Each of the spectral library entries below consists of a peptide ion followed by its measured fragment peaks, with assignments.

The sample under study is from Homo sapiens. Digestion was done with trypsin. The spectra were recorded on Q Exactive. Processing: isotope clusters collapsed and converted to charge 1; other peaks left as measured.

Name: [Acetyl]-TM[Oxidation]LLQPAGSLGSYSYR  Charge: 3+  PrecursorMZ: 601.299
129.103 42,
132.065 102,
136.075 52 <Y immonium>,
141.102 65 <PA-28 internal>,
155.070 101,
159.077 56,
159.997 79,
169.097 66 <PA internal>,
172.070 42,
173.128 67,
175.119 79 <y1>,
185.164 99,
199.451 37,
215.102 177,
263.105 438 <a2>,
291.101 518 <b2>,
295.139 44,
404.184 732 <b3>,
425.214 105 <y3>,
517.268 277 <b4>,
566.292 76,
588.274 98 <y4>,
645.328 96 <b5>,
675.311 89 <y5>,
732.334 999 <y6>,
845.417 60 <y7>,
932.450 76 <y8>,
989.469 363 <y9>,
1060.505 57 <y10>,
1157.566 78 <y11>,
1588.736 537
Match probability: 0.90